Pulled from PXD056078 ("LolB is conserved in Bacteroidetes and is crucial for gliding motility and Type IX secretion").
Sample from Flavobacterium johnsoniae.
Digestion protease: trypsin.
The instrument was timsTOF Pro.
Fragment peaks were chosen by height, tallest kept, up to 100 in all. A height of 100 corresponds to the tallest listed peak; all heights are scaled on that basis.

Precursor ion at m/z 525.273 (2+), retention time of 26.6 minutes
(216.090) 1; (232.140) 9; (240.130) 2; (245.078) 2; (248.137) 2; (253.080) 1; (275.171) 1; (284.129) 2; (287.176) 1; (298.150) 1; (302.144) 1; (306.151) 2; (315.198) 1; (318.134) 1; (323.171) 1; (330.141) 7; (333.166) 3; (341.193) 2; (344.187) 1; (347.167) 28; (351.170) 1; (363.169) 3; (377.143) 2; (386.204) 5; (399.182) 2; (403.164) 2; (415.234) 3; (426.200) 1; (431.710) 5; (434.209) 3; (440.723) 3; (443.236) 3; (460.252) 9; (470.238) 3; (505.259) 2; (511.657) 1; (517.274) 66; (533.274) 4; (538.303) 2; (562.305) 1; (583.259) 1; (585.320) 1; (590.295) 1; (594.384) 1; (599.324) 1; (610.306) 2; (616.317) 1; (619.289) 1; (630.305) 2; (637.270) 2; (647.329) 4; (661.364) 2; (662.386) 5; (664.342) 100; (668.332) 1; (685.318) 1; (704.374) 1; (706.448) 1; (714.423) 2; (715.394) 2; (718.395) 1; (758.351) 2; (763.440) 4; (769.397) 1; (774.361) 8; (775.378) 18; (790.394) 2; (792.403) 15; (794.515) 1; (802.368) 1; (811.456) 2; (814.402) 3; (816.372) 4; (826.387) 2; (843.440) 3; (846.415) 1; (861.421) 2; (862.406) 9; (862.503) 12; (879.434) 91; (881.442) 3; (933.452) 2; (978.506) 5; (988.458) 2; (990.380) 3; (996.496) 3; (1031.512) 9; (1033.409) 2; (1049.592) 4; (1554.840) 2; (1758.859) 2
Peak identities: 232.140 y(2)+, 347.167 y(3)+, 460.252 y(4)+, 517.274 y(5)+, 664.342 y(6)+, 792.403 y(7)+, 879.434 y(8)+, 978.506 y(9)+, 386.204 b(4)+, 533.274 b(5)+, 590.295 b(6)+, 330.141 y(3)-NH3+, 775.378 y(7)-NH3+, 861.421 y(8)-H2O+, 862.406 y(8)-NH3+, 431.710 y(8)-NH3++, 363.169 int. SQF
Leading candidate: AVSQFGLN(deam)GR
Match confidence: 99%
PTMs: deamidation on N8
Elemental formula: C45H72N14O15
Theoretical neutral mass: 1048.5302 Da
Bonds covered: 8 of 9
Stretches of unproven order: G9-R10